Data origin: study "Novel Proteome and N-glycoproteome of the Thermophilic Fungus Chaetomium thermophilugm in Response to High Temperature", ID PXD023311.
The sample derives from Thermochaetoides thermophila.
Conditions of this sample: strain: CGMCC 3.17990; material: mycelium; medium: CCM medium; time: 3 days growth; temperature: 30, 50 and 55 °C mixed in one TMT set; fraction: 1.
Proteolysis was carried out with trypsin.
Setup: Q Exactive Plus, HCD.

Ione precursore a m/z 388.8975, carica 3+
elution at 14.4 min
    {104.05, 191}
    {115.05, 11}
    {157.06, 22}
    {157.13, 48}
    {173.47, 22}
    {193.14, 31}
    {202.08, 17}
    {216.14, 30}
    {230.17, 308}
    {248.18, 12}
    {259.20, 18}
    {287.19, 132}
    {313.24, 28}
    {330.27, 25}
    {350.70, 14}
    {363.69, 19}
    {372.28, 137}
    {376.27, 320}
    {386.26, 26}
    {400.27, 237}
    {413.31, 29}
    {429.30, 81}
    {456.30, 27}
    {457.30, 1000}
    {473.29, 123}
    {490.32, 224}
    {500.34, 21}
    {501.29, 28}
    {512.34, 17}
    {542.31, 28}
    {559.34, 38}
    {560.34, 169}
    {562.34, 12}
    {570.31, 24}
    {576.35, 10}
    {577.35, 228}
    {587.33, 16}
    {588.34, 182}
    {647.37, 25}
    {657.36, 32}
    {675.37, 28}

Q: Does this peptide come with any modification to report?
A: Yes, namely a TMT 6/10/11-plex tag on the N-terminus and a TMT 6/10/11-plex tag on K7.

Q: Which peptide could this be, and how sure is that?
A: [+229.1629]-GLGMSNK[+229.1629] (high, 99%)

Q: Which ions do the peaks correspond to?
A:
ion	m/z
y1+	376.27
y2+	490.32
y3+	577.35
b1+	287.19
b2+	400.27
b3+	457.30
b4+	588.34
b5+	675.37
y2-NH3+	473.29
y3-H2O+	559.34
b5-H2O+	657.36
a1+	259.20
a2+	372.28
a3+	429.30
a4+	560.34
a5+	647.37
internal-SN	202.08
imm M	104.05
whole tag	230.17